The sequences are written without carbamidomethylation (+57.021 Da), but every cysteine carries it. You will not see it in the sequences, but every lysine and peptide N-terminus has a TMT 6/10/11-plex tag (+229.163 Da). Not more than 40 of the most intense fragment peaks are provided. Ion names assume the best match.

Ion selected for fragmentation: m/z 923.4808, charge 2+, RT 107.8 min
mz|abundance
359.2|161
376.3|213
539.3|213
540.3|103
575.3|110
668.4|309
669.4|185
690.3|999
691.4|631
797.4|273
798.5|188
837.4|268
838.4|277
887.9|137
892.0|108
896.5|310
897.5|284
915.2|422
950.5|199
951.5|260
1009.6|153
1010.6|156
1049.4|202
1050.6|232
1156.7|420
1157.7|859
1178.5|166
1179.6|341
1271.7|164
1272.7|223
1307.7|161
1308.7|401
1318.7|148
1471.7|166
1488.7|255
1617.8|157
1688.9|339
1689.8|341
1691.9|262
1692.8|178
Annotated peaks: {"y1": 376.3, "y2": 539.3, "y3": 668.4, "y4": 797.4, "y5": 896.5, "y6": 1009.6, "y7": 1156.7, "y8": 1271.7, "b1": 359.2, "b3": 575.3, "b4": 690.3, "b5": 837.4, "b6": 950.5, "b7": 1049.4, "b8": 1178.5, "b9": 1307.7, "y2 isotope": 540.3}
Interpretation: ESEDFIVEQ[Deamidated]YK (near certain, 99%)
Molecular formula: C78[13C]8H130N14[15N]2O28; Monoisotopic mass: 1844.9450 Da; Precursor error: +1.1 ppm; Explained intensity: 40%; Cleavages seen: 9 of 10; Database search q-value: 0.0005; From protein: DNA replication licensing factor MCM6 (MCM6, Q14566); Organism: Homo sapiens; Stretches of unproven order: S2-E3

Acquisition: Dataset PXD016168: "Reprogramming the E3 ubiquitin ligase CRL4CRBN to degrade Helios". Source species: Homo sapiens. Sample details: run type: fraction series; strain: Jurkat; material: cells; health: T-cell acute lymphoblastic leukemia cell line; time: 4 hours; tmt channels: vehicle (DMSO) x3, ALV1 1 µM, ALV2 1 µM; fraction: 8. Digestion enzyme: trypsin. Mass spectrometer Orbitrap Fusion Lumos, fragmentation CID. Fragments were measured at unit resolution, so match them within 0.5 m/z.